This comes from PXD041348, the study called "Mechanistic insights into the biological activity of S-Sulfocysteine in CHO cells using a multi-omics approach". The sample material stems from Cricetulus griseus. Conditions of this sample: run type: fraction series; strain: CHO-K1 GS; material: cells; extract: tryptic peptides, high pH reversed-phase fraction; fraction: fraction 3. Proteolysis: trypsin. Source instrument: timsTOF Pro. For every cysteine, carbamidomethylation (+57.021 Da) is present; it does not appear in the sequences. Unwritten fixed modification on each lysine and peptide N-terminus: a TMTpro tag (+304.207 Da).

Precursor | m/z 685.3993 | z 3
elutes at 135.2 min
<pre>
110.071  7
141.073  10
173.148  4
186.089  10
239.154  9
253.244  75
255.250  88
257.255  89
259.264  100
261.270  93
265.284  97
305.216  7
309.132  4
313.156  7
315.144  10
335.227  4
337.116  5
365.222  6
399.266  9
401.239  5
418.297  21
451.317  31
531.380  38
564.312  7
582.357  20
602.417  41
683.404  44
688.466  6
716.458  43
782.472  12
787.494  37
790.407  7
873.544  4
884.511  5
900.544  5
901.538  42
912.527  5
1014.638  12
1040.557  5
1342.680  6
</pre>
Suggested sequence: LLANANLEEVTMK (near certain, 99%)
Modifications: only the fixed ones
Theoretical neutral mass: 2053.1739 Da
Error: +1.1 ppm
Explained intensity: 34%
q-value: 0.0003
Order taken from the database: none
Assignments:
ion	m/z
b1	418.297
y1	451.317
b2	531.380
y2	582.357
b3	602.417
y3	683.404
a4	688.466
b4	716.458
y4	782.472
b5	787.494
a6	873.544
b6-NH3	884.511
b6	901.538
y6	1040.557